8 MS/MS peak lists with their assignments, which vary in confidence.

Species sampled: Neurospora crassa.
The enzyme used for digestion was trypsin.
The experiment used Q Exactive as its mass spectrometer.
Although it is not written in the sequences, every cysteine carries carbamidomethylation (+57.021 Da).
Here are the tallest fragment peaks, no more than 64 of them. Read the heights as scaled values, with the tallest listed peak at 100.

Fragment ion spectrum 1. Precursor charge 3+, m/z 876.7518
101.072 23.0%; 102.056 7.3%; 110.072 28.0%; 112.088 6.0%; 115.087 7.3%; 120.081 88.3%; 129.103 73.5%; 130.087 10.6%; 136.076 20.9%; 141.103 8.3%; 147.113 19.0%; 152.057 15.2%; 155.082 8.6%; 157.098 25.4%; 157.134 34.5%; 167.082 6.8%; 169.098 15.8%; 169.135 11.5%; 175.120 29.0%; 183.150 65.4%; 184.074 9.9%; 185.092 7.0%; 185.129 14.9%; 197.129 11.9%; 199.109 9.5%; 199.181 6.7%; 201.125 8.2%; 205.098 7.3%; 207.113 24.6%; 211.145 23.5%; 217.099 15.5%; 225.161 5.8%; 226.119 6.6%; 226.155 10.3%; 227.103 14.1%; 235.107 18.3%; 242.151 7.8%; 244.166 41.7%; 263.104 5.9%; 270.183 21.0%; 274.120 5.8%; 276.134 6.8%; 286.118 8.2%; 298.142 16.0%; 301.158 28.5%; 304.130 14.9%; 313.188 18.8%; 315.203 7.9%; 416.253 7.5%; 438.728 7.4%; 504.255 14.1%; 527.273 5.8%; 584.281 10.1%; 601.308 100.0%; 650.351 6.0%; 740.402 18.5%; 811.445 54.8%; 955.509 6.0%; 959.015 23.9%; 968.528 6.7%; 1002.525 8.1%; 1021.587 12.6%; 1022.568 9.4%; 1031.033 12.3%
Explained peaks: y1 +R at 175.120 | y5 at 527.273 | y9 at 955.509 | y14++ at 740.402 | b2 +FS at 235.107 | y19-H3PO4++ at 959.015 | y20-H3PO4++ at 1002.525 | y21-H3PO4++ at 1031.033 | b2-H2O at 217.099 | b3-H2O at 304.130 | a2 at 207.113 | internal-LAG at 242.151 | imm H at 110.072 | imm R-NH3 at 112.088 | imm F at 120.081
Candidate: FSSFGSPGTLS(ph)PRPSSPAFLAGHSR picked at isotope +1
ID confidence: moderate
Could also be: FSSFGSPGT(ph)LSPRPSSPAFLAGHSR picked at isotope +1 [very weak]; FSSFGS(ph)PGTLSPRPSSPAFLAGHSR picked at isotope +1 [very weak]
These differ only in where the modification sits.
Protein: Golgi complex component (NCU02554, Q7SHR1) | Organism: Neurospora crassa

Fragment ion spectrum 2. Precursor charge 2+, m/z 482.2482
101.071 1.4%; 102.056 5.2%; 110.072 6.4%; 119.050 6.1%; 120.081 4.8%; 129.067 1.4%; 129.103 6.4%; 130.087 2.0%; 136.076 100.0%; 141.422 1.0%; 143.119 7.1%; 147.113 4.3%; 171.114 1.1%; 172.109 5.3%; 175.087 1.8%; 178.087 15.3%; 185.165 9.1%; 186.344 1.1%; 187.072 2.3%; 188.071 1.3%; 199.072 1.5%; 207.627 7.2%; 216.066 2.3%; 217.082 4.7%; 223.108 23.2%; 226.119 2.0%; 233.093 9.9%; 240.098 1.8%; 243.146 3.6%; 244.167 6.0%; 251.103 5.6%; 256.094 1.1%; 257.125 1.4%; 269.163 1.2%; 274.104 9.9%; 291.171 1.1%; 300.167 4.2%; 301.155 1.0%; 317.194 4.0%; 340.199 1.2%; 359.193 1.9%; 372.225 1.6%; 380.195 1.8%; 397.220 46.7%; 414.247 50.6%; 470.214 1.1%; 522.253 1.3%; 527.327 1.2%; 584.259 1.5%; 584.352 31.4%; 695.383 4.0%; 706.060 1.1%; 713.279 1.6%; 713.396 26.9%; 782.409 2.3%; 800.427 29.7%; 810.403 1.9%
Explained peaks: y3 +GAR(me) at 317.194 | y4 +P at 414.247 | y4++ at 207.627 | y5 +L at 527.327 | y6 +G at 584.352 | y7 +E at 713.396 | y8 +S at 800.427 | b2 +YS at 251.103 | y1-NH3 at 172.109 | y2-NH3 at 243.146 | y3-NH3 at 300.167 | y4-NH3 at 397.220 | y7-H2O at 695.383 | b2-H2O at 233.093 | a2 at 223.108 | internal-GA-CO at 101.071 | internal-GA at 129.067 | internal-GL-CO at 143.119 | internal-GL at 171.114 | internal-EG at 187.072 | internal-SE-H2O at 199.072 | internal-SE at 217.082 | internal-PGA at 226.119 | internal-SEG-H2O at 256.094 | internal-SEG at 274.104 | imm E at 102.056 | imm Y at 136.076
Candidate: YSEGLPGAR(me)
ID confidence: strong
Could also be: n/a
Protein: Serine hydroxymethyltransferase, cytosolic (for, P34898) | Organism: Neurospora crassa | Stretches of unproven order: G7-R9

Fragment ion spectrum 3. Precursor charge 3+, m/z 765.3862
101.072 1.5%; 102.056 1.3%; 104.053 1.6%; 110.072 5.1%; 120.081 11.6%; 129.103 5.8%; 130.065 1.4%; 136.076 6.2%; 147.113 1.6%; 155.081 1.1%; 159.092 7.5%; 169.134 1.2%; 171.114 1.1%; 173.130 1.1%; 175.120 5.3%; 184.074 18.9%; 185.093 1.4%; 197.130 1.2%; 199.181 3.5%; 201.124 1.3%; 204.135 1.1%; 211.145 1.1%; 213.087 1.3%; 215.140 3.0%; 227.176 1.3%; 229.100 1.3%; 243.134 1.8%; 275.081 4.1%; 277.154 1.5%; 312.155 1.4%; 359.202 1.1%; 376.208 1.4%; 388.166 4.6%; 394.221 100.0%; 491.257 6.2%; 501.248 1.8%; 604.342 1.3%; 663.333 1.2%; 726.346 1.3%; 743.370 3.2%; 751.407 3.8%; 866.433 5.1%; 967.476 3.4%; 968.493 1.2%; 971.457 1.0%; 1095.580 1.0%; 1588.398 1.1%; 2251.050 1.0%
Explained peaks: y1 +R at 175.120 | y4 +STQ at 491.257 | y5 +L at 604.342 | y6 +F at 751.407 | y6++ at 376.208 | y7 +D at 866.433 | y8 +T at 967.476 | b2 +CN at 275.081 | b3 +I at 388.166 | b4 +L at 501.248 | b6 +LE at 743.370 | b8 +PM at 971.457 | b6-NH3 at 726.346 | imm Q at 101.072 | imm E at 102.056 | imm M at 104.053 | imm F at 120.081
Candidate: CNILLEPMLELTDFLSTQR picked at isotope +1
ID confidence: very strong
Could also be: n/a
Protein: Peroxisomal membrane protein PEX31 (pex31, V5IKX2) | Organism: Neurospora crassa | Stretches of unproven order: C1-N2, L5-E6, P7-M8, L9-L11, S16-Q18

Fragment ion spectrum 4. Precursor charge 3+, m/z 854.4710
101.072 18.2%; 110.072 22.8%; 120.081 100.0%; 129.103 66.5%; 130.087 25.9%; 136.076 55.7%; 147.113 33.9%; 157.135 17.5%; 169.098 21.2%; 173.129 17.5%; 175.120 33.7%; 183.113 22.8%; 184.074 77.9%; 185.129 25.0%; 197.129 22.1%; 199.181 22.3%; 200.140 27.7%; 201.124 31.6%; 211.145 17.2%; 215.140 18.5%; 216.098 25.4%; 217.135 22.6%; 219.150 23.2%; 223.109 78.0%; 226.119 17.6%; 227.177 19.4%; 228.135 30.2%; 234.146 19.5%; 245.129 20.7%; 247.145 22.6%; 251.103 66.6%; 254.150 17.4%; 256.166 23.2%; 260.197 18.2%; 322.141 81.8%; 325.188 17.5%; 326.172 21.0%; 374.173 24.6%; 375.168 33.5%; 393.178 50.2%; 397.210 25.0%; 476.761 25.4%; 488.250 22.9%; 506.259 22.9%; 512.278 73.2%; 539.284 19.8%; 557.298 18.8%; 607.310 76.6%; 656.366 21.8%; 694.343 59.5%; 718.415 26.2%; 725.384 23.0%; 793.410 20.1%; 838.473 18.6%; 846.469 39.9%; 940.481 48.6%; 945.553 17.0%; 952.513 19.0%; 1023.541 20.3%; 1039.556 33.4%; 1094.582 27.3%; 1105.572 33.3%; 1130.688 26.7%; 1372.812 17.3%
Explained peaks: y1 +K at 147.113 | y2 +S at 234.146 | y5 +PFE at 607.310 | y6 +S at 694.343 | y7 +V at 793.410 | y8 +F at 940.481 | y9 +V at 1039.556 | b2 +AP at 169.098 | b4 +VE at 397.210 | b7 +LTN at 725.384 | b8 +L at 838.473 | b9 +N at 952.513 | b10 +A at 1023.541 | b11 +A at 1094.582 | y1-H2O at 129.103 | y1-NH3 at 130.087 | internal-PVE at 326.172 | internal-PFE at 374.173 | imm F at 120.081
Candidate: APVELTNLNAAVTNLVFVSPFESK picked at isotope +1
ID confidence: strong
Could also be: APVELTNLNAAVTN(deam)LVFVSPFESK [very weak]
The extra dalton could be deamidation or an isotope peak.
Protein: Pre-rRNA-processing protein IPI3 (NCU00560, Q7SF89) | Organism: Neurospora crassa | Stretches of unproven order: A1-P2, V3-E4, L5-N7, V12-L15, P20-E22

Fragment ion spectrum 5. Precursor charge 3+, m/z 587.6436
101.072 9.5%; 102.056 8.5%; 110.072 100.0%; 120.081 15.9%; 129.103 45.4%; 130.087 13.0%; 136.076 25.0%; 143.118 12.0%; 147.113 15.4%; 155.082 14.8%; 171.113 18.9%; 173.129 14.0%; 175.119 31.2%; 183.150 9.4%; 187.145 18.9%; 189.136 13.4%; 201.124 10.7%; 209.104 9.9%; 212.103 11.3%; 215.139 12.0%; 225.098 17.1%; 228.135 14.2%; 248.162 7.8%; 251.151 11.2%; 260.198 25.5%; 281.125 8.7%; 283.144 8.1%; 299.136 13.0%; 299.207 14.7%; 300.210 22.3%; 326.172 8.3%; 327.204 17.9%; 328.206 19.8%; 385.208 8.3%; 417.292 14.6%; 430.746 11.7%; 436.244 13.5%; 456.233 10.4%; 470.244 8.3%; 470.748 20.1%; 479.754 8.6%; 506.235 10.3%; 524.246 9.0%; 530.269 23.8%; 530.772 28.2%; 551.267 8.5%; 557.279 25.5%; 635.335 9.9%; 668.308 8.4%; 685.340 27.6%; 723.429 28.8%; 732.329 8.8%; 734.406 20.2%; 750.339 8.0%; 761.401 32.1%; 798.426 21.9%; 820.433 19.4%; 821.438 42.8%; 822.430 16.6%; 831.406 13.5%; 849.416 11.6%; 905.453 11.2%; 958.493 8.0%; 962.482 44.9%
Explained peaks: y1 +R at 175.119 | y4 +SHG at 456.233 | y5 +T at 557.279 | y6 +Q at 685.340 | y7 +L at 798.426 | b5 at 524.246 | b7 +PE at 750.339 | b8 +V at 849.416 | b9 +I at 962.482 | y6-NH3 at 668.308 | b5-H2O at 506.235 | b7-H2O at 732.329 | b8-H2O at 831.406 | a1 at 102.056 | a2 at 215.139 | internal-PEV at 326.172 | imm Q at 101.072 | imm H at 110.072
Candidate: EIGHSPEVILQTSHGR picked at isotope +1
ID confidence: very strong
Could also be: n/a
Protein: Glycerol-3-phosphate phosphatase 1 (pdx-3, Q7SCS3) | Organism: Neurospora crassa | Stretches of unproven order: E1-S5, P6-E7, S13-G15

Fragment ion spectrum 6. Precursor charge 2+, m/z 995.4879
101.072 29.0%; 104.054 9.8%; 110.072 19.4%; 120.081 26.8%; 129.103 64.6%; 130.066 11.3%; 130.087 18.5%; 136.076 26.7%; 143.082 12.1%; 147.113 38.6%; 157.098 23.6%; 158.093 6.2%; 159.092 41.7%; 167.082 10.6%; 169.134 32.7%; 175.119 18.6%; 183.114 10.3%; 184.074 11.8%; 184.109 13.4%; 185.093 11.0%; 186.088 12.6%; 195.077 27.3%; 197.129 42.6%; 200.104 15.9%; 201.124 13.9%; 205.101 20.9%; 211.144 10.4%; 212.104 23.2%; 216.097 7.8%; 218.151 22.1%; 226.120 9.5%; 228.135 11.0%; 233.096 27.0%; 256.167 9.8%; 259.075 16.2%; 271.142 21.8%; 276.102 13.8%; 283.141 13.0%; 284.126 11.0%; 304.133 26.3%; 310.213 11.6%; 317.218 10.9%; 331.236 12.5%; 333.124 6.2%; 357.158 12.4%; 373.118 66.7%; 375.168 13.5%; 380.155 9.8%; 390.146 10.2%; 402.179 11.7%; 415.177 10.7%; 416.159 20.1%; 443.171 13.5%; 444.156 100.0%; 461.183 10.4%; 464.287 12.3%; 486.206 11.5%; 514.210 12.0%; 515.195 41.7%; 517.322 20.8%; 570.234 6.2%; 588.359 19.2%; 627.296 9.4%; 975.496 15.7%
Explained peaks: y1 +K at 147.113 | y3 +AV at 317.218 | y4 +F at 464.287 | b2 +TM at 233.096 | b3 +A at 304.133 | b4 +A at 375.168 | y1-H2O at 129.103 | y1-NH3 at 130.087 | b4-H2O at 357.158 | b5-NH3 at 486.206 | a2 at 205.101 | imm Q at 101.072 | imm M at 104.054 | imm F at 120.081
Candidate: TMAAQAMATESGLNFFAVK picked at isotope +2
ID confidence: weak
Could also be: n/a

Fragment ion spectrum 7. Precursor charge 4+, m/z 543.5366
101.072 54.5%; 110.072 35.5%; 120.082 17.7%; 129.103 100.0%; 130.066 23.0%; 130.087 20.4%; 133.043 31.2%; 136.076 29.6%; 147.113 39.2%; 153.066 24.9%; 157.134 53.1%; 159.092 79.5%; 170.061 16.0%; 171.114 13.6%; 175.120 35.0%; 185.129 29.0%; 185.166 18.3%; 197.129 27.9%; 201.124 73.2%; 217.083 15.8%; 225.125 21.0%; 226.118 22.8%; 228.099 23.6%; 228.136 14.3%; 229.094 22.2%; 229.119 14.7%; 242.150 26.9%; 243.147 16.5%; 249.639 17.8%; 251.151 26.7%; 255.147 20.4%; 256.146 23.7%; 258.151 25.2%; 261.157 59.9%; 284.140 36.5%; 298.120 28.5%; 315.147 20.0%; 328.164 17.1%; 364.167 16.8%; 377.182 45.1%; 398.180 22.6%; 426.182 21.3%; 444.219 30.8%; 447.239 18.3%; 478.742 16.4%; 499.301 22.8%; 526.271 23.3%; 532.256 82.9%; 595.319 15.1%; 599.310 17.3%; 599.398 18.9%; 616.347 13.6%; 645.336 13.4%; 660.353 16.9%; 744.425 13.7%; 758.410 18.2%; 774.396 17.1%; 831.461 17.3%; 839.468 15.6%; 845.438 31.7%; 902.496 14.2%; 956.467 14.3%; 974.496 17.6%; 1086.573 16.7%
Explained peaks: y1 +K at 147.113 | y3 +GC at 364.167 | y5 +PA at 532.256 | y6 +K at 660.353 | y7 +N at 774.396 | y8 +A at 845.438 | y10 +LQ at 1086.573 | b4 at 444.219 | y1-H2O at 129.103 | y1-NH3 at 130.087 | y9-NH3 at 956.467 | y11-NH3++ at 599.310 | b5-NH3 at 526.271 | internal-PAG at 226.118 | internal-NNV at 328.164 | imm Q at 101.072 | imm C(cam) at 133.043 | imm W at 159.092
Candidate: SKNNVVQWQLQANKPAGCK picked at isotope +1
ID confidence: strong
Could also be: n/a
Protein: Large ribosomal subunit protein uL5m (mrpl7, Q1K6P0) | Organism: Neurospora crassa | Stretches of unproven order: S1-N4, V5-Q9, L10-Q11, P15-A16, G17-C18

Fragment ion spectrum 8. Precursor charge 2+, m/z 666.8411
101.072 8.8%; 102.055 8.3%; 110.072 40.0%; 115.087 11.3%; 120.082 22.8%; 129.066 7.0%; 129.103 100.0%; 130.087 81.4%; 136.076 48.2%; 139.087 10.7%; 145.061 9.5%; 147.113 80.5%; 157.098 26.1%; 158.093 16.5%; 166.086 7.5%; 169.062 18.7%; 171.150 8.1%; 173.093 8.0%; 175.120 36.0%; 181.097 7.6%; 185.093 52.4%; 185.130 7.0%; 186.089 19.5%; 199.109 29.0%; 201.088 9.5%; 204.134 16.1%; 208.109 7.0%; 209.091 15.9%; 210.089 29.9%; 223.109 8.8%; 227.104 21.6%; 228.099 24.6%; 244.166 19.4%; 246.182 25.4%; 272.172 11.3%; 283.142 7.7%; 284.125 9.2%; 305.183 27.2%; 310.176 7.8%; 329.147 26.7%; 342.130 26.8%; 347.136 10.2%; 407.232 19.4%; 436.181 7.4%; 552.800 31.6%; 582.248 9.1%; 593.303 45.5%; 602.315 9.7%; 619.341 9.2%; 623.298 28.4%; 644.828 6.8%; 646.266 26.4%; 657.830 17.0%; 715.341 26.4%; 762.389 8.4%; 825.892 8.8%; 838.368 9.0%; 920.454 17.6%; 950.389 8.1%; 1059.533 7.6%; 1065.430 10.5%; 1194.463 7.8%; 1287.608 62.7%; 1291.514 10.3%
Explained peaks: y1 +K at 147.113 | y2 +G at 204.134 | y3 +T at 305.183 | y6 +QSV at 619.341 | y6++ at 310.176 | y12++ at 602.315 | y1-H2O at 129.103 | y1-NH3 at 130.087 | y12-H2O++ at 593.303 | b2-H2O at 208.109 | b2-NH3 at 209.091 | b6-H2O at 582.248 | a1 at 101.072 | prec-NH3++ at 657.830 | imm E at 102.055
Candidate: QPSSAEIQSVTGK picked at isotope +1
ID confidence: moderate
Could also be: n/a